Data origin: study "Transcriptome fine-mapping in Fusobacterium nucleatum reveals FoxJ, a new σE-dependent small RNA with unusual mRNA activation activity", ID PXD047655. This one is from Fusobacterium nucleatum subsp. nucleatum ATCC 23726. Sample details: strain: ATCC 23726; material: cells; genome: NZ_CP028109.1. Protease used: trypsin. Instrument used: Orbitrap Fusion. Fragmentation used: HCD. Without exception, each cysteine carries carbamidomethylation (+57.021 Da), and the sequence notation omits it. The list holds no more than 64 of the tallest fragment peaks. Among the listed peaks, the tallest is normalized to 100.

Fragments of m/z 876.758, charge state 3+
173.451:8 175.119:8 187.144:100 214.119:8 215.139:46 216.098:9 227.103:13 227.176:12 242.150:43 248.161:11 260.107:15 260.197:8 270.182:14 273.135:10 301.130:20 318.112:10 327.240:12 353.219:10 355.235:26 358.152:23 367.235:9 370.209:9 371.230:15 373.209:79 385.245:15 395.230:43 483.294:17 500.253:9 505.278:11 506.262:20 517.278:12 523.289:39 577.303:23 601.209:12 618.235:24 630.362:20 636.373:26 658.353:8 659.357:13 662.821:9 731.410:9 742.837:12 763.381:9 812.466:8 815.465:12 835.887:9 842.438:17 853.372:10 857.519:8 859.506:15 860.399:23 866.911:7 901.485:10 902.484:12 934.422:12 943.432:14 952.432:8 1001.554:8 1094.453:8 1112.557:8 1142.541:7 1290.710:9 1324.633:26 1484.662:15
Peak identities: 187.144 = a2 | 215.139 = b2 | 216.098 = GTG internal | 270.182 = LGV internal | 367.235 = b4-H2O | 373.209 = y3 | 385.245 = b4 | 662.821 = y12^2 | 742.837 = y13^2 | 815.465 = y8 | 835.887 = y15^2 | 934.422 = y17-H2O^2 | 943.432 = y17^2 | 1112.557 = y10 | 1324.633 = y12 | 1484.662 = y13
Shortlist:
1. TILGVMQSQSVCPDCHGTGKVPEK (fairly high, 90%)
Chemical formula: C109H182N32O37S3; Theoretical neutral mass: 2627.2506 Da; Backbone bonds with an ion: 9 of 23; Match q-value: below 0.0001; From protein: Chaperone protein DnaJ (dnaJ, Q8RH03); Protein positions: 192-215; Observed mass: 2627.252 Da